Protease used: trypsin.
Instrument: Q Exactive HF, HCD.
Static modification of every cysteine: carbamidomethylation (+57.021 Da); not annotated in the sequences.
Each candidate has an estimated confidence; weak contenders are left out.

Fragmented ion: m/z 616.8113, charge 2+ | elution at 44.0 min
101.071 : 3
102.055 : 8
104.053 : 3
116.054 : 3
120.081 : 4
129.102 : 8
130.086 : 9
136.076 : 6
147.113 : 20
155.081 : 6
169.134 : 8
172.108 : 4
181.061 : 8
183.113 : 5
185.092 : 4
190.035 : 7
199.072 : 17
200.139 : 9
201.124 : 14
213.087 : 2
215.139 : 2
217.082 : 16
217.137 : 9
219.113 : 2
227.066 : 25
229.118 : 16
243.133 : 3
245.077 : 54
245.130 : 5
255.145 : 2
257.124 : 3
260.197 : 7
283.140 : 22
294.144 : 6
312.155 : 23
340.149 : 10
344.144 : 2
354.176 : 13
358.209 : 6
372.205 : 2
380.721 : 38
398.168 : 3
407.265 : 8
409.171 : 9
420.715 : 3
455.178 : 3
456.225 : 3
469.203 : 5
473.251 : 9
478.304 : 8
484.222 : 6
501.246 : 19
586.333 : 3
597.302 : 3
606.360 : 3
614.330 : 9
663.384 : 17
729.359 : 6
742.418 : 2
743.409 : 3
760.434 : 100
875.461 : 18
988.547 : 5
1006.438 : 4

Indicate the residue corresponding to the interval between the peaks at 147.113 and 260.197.
Here the gap is 113.084, a match for leucine or isoleucine (L/I) with its residue mass of 113.084.

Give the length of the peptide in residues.
A total of 11 residues.

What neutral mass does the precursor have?
With 1.00728 as the proton mass, (m/z − 1.00728) × 2 = 1231.608 Da.

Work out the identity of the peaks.
101.07 -> imm(Q) | 102.06 -> a1 | 120.08 -> imm(F) | 129.10 -> y1-18 | 130.09 -> y1-17 | 147.11 -> y1 | 155.08 -> int PG | 185.09 -> int DP-28 | 201.12 -> int DI-28 | 213.09 -> int DP | 217.08 -> a2 | 219.11 -> int AF | 227.07 -> b2-18 | 229.12 -> int DI | 245.08 -> b2 | 257.12 -> int GQA | 260.20 -> y2 | 283.14 -> int PGQ | 340.15 -> b3-18 | 344.14 -> int DID | 354.18 -> int PGQA | 372.21 -> y7-17(2+) | 380.72 -> y7(2+) | 398.17 -> int DPGQ | 407.27 -> y3 | 455.18 -> b4-18 | 478.30 -> y4 | 501.25 -> int PGQAF | 606.36 -> y5 | 614.33 -> int PGQAFI | 663.38 -> y6 | 743.41 -> y7-17 | 760.43 -> y7 | 875.46 -> y8 | 988.55 -> y9

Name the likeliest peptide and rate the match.
EDIDPGQAFIK
Certainty: high, 99%

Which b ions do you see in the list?
b2.